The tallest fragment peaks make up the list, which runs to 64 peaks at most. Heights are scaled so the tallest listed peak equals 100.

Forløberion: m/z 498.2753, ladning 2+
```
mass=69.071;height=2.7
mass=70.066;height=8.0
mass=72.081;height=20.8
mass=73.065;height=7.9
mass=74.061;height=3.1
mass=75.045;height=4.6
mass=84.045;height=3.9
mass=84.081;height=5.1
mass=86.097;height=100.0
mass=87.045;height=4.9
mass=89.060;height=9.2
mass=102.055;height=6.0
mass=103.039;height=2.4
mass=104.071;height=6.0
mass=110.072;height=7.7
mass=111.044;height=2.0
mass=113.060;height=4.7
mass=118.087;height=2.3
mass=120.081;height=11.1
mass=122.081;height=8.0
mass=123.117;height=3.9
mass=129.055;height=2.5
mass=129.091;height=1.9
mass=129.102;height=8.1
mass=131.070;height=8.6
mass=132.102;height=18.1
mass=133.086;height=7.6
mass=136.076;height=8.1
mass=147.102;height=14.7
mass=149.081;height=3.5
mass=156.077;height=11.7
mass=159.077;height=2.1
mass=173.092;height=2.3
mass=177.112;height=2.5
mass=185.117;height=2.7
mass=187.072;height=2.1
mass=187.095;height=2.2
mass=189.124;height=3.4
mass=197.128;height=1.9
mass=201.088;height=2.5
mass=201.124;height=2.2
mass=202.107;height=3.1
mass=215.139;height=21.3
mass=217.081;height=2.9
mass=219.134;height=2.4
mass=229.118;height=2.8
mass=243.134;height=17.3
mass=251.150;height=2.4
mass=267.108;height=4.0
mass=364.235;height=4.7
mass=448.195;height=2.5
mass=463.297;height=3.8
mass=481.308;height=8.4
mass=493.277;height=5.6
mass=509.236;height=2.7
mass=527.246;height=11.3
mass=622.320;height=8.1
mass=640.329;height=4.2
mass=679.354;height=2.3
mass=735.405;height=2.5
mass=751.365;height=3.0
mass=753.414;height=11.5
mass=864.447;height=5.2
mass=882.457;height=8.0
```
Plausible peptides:
1) IEIIHEEL | 99%
PTMs: none | Chemical formula: C45H74N10O15 | Precursor mass error: +2.5 ppm | Bond coverage: 6 of 7 | Taxon: Homo sapiens | Order taken from the database: H5-E6
Ion assignments: imm. E-H2O (84.05); imm. L/I (86.10); imm. E (102.06); imm. H (110.07); y1 (132.10); a2 (215.14); b2 (243.13); int IH (251.15); int HE (267.11); int IIH (364.24); int EIIH (493.28); y4-H2O (509.24); y4 (527.25); y5-H2O (622.32); y5 (640.33); b6 (735.41); y6 (753.41); b7 (864.45); y7 (882.46)

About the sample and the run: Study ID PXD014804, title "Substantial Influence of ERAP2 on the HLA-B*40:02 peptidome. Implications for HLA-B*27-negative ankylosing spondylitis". The sample was obtained from Homo sapiens. Conditions of this sample: strain: HMy2.C1R transfected with HLA-B*40:02; material: B lymphoblastoid cells; extract: HLA class I-bound peptides (W6/32 immunoaffinity, acid elution). Prep note: protease digestion skipped. Instrument: Q Exactive, HCD.